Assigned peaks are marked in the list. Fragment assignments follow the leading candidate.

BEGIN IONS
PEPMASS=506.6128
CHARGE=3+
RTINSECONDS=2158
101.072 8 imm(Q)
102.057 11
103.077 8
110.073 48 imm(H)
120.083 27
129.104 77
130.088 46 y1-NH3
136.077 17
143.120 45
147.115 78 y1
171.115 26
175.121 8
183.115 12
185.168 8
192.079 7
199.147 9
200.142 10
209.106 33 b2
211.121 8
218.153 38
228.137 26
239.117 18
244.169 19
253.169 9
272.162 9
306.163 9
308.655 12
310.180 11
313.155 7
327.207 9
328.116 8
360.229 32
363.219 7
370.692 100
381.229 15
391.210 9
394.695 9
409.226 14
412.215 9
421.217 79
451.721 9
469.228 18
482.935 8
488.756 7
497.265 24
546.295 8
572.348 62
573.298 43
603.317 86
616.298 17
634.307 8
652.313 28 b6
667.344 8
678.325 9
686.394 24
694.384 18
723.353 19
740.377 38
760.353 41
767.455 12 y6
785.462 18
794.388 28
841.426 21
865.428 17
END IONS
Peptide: AHIDNTVEHQLIK
Certainty: 0.90
Modified residues: none; Calculated monoisotopic mass: 1516.7998 Da; Intensity explained: 17%; Protein: Diadenylate cyclase (cdaA, A0A9Q3SWZ2); Protein positions: 99-111; Organism: Leuconostoc gasicomitatum

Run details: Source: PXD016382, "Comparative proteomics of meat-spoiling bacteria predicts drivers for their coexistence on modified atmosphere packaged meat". Recorded for this sample: material: bacterial cells; medium: meat simulation medium; time: exponential growth phase. The protein sample was treated with trypsin for digestion. Acquisition details: instrument Q Exactive HF-X, fragmentation HCD.